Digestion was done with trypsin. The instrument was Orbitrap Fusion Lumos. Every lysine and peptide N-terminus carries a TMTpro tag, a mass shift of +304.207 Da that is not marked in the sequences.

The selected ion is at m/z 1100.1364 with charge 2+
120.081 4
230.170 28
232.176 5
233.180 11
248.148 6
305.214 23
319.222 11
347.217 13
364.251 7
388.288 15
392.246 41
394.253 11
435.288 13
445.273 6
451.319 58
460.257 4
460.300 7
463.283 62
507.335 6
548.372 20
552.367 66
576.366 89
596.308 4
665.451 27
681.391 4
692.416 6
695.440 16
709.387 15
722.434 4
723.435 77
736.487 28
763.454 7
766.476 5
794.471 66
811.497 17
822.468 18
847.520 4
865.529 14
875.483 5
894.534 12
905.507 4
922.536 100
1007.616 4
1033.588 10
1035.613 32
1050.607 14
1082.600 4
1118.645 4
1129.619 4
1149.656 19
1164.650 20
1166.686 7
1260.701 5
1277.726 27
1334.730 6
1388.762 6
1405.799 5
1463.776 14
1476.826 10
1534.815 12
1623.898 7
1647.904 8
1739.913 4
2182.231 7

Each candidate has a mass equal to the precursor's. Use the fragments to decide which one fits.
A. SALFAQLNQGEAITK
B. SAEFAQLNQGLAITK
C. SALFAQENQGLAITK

A

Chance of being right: 99%
Annotation: imm. F = 120.081, intact tag = 305.214, a1 = 364.251, b1 = 392.246, a2 = 435.288, b2-H2O = 445.273, y1 = 451.319, LFAQ internal = 460.257, b2 = 463.283, a3 = 548.372, y2 = 552.367, b3 = 576.366, y3 = 665.451, a4 = 695.440, b4 = 723.435, y4 = 736.487, a5 = 766.476, b5 = 794.471, y5-H2O = 847.520, y5 = 865.529, a6 = 894.534, b6-NH3 = 905.507, b6 = 922.536, a7 = 1007.616, y7-NH3 = 1033.588, b7 = 1035.613, y7 = 1050.607, b8 = 1149.656, y8 = 1164.650, b9 = 1277.726, b10 = 1334.730, y10-NH3 = 1388.762, y10 = 1405.799, b11 = 1463.776, y11 = 1476.826, b12 = 1534.815, y12 = 1623.898, b13 = 1647.904